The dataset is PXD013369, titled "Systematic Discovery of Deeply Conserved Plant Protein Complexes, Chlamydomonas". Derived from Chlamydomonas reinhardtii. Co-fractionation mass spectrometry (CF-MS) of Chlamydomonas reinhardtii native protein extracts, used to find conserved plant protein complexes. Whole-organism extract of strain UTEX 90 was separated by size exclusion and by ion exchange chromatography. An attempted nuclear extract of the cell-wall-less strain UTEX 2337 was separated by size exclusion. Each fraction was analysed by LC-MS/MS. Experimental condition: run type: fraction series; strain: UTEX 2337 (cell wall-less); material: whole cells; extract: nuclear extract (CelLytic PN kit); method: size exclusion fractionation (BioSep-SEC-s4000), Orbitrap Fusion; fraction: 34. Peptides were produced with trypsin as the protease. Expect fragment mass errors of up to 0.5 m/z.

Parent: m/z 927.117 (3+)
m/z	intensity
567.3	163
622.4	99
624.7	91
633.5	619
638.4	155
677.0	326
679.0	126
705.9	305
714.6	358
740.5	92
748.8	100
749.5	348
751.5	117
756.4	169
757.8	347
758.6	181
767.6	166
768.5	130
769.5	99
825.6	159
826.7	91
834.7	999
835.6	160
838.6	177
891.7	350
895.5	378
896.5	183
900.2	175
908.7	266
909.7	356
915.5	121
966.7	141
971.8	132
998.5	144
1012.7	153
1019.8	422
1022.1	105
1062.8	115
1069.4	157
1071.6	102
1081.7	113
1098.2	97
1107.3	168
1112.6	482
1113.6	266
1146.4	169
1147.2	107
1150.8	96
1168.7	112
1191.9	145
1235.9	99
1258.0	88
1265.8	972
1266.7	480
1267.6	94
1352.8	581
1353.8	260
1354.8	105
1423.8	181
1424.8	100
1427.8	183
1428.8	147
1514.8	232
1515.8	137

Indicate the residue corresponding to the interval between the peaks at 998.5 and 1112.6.
Taking the difference yields 114.1, in agreement with asparagine (N), residue mass 114.0.

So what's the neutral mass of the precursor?
2778.329 Da, from (m/z − 1.00728) × 3.

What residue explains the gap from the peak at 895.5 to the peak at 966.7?
It works out to 71.2, which fits alanine (A) (residue mass 71.0).

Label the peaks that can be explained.
ion	m/z
y5	567.3
y6 +A	638.4
y7 +L	751.5
y8 +S	838.6
y9 +G	895.5
y10 +A	966.7
y11 +D	1081.7
y12 +S	1168.7
y13 +P	1265.8
y13²⁺	633.5
y14 +S	1352.8
y14²⁺	677.0
y15 +A	1423.8
y17²⁺ +PF	834.7
y18²⁺ +N	891.7
y21²⁺ +GNA	1012.7
y22²⁺ +L	1069.4
b7	756.4
b10 +GNA	998.5
b11 +N	1112.6
b13²⁺ +PF	679.0
b14 +A	1427.8
b14²⁺	714.6
b15 +S	1514.8
b15²⁺	757.8
b20²⁺	971.8
b22²⁺ +SL	1071.6
b23²⁺ +A	1107.3
b24²⁺ +S	1150.8
b26²⁺ +VA	1235.9
b22-H2O²⁺	1062.8
b23-H2O²⁺	1098.2
y9 M+1	896.5
b11 M+1	1113.6
y13 M+1	1266.7
y14 M+1	1353.8
y15 M+1	1424.8
b14 M+1	1428.8
b15 M+1	1515.8

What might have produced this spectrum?
#1 DGNKLDLGNANPFASPSDAGSLASVAYK - 99%

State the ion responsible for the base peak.
That peak, m/z 834.7, is y17²⁺: the last 17 residues (PFASPSDAGSLASVAYK), charge 2+.

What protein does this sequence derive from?
Eukaryotic translation initiation factor 3 subunit 7 (CHLRE_05g242300v5, A0A2K3DSI2), residues 321 to 348.

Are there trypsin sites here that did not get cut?
1, after K4.